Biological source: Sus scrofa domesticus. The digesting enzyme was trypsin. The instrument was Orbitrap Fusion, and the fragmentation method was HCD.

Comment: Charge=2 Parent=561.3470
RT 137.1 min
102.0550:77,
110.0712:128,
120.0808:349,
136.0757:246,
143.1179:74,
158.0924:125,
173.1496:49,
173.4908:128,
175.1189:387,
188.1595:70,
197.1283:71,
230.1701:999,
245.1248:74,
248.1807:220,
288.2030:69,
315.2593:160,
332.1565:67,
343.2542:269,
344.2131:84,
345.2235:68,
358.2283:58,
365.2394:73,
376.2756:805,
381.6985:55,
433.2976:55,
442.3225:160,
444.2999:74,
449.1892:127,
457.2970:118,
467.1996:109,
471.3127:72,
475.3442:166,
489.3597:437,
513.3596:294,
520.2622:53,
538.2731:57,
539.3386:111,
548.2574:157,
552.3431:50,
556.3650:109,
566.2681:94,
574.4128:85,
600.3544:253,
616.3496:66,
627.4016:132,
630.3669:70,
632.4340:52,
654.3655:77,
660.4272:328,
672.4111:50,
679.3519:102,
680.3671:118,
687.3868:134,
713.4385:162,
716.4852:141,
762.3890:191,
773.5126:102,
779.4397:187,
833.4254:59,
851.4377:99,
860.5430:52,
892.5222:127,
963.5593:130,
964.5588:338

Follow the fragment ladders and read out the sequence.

The precursor's neutral mass is 1120.679 Da, given m/z 561.3470 and charge 2+.

For the y series, read from the C-terminus and start from water plus a proton (19.018):
y1 175.1189: +156.1011 = R
y? 680.3671: +505.2482 = an unread stretch
y? 779.4397: +99.0726 = V
How far from the last y ion to MH+? 342.25 = L/I with the terminal +229.16

b ions, from the N-terminus, starting at a proton (1.007):
b1 343.2542: +342.2469 = L/I with the terminal +229.16
b2 442.3225: +99.0683 = V
b3 513.3596: +71.0371 = A
b4 660.4272: +147.0676 = F
b5 773.5126: +113.0854 = L/I
b6 860.5430: +87.0304 = S
What is left from the last b ion to MH+ less water: 243.13 = perhaps R + S (order unknown)

Between the cleavages of b 860.5430 and y 175.1189, by the precursor mass: 87.03 = S

Peptide matched to the spectrum: (tmt)-LVAFLSSR, computed mass 1120.681 Da. The mass differences alone cannot distinguish L from I.

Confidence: 99%
Labelled peaks: imm(F) 120.08; y1-NH3 158.09; y1 175.12; whole tag 230.17; y2-NH3 245.12; a1 315.26; y3-NH3 332.16; b1 343.25; b2 442.32; b3 513.36; precursor-H2O^2 552.34; a4 632.43; b4 660.43; y6 680.37; b5 773.51; y7 779.44; b6 860.54